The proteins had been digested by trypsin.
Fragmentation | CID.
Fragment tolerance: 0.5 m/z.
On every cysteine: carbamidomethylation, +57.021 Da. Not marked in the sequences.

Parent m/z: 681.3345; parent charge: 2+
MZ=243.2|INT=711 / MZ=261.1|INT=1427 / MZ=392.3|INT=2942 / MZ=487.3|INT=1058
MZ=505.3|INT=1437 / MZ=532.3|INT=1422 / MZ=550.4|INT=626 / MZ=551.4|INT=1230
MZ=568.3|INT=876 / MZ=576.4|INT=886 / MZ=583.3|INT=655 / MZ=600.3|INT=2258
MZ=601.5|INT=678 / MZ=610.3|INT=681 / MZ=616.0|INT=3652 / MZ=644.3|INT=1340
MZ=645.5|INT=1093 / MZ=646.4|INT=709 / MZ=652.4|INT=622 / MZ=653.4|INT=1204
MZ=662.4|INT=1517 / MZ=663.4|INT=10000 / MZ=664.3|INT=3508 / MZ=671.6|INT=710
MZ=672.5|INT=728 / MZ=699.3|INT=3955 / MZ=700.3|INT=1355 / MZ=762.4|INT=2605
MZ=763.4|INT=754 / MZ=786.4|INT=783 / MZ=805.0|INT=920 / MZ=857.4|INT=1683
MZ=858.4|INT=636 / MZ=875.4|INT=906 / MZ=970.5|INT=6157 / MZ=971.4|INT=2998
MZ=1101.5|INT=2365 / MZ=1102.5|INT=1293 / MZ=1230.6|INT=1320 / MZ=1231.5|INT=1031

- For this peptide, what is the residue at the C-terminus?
  Leucine or isoleucine, i.e. L/I.

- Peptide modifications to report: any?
  No, none to report.

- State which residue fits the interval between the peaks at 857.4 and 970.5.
  Gap: 113.1 | Match: leucine or isoleucine (L/I) | Residue mass: 113.1

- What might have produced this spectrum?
  NAEGDIVSAIMEL, probability 99%

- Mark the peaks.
  y2 at 261.1, y3 at 392.3, y4 at 505.3, y5 at 576.4, y6 at 663.4, y7 at 762.4, y8 at 875.4, b6 at 600.3, b7 at 699.3, b8 at 786.4, b9 at 857.4, b10 at 970.5, b11 at 1101.5, b12 at 1230.6, y2-H2O at 243.2, b6-NH3 at 583.3, b5 or y4-H2O at 487.3, p-H2O^2 at 672.5, b6 iso1 at 601.5, y6 iso1 at 664.3, b7 iso1 at 700.3, y7 iso1 at 763.4, b9 iso1 at 858.4, b10 iso1 at 971.4, b11 iso1 at 1102.5, b12 iso1 at 1231.5